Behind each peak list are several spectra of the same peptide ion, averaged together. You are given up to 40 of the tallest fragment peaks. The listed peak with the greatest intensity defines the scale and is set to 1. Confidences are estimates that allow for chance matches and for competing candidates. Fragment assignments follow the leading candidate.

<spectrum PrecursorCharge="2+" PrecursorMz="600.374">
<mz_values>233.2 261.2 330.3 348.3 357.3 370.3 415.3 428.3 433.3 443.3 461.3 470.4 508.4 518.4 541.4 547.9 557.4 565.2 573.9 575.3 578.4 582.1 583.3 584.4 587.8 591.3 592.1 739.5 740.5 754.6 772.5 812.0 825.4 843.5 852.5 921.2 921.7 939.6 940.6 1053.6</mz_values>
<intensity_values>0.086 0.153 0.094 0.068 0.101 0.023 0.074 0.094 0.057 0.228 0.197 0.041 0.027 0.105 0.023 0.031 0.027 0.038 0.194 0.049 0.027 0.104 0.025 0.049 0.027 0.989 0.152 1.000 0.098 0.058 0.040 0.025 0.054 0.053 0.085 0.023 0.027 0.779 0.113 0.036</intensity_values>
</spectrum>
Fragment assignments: 739.5 -> y7, 591.3 -> p-H2O^2, 939.6 -> y9, 443.3 -> b4-H2O, 461.3 -> b4, 261.2 -> b2, 940.6 -> b9, 357.3 -> y3, 740.5 -> y7 M+1, 428.3 -> y4, 330.3 -> b3-H2O, 233.2 -> a2, 852.5 -> y8, 348.3 -> b3, 754.6 -> b7-H2O, 433.3 -> a4, 843.5 -> b8, 470.4 -> y9^2, 772.5 -> b7, 1053.6 -> b10, 921.7 -> y9-H2O, 541.4 -> y5, 370.3 -> y7^2
Top hit: IFSLPTLAPIK
Chance of being right: 0.99
Mods: none
Theoretical neutral mass: 1198.7325 Da
Bonds covered: 8 of 10
From protein: RNA polymerase II-associated protein rba50 (rba50, O43088)
Protein positions: 215-225

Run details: Sampled organism(s): Schizosaccharomyces pombe. Fragmentation by CID. Expect fragment mass errors of up to 0.5 m/z.